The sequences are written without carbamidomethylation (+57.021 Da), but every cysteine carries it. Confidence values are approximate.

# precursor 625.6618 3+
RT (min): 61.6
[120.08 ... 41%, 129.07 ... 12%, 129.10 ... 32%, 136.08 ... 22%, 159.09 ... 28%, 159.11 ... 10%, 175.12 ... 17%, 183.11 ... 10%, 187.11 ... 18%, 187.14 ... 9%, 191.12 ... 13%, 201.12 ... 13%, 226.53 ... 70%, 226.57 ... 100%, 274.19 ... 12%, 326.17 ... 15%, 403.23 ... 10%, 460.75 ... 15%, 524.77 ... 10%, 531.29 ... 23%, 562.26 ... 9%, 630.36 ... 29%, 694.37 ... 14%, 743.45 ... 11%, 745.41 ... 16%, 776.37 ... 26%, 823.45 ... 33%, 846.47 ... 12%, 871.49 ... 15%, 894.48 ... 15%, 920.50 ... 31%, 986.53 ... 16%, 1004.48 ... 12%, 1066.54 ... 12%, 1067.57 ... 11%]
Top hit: FRQSQELDQLVQEVR
Probability correct: 99%
Modified residues: none
Formula: C80H131N25O27
Monoisotopic mass: 1873.9646 Da
Error: -0.6 ppm
Bond coverage: 9 of 14
Protein: CHAT domain-containing protein (FOMPIDRAFT_83684, S8FYU5)
Measured neutral mass: 1873.964 Da
Peak labels:
- y1, 175.12
- y2, 274.19
- y3, 403.23
- y4, 531.29
- y5, 630.36
- y6, 743.45
- y7, 871.49
- y8, 986.53
- b6, 776.37
- b8, 1004.48
- immonium F, 120.08

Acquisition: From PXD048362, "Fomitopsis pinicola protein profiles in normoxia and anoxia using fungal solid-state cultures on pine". Species sampled: Fomitopsis pinicola. enzyme=trypsin. These spectra were measured on Orbitrap Exploris 480.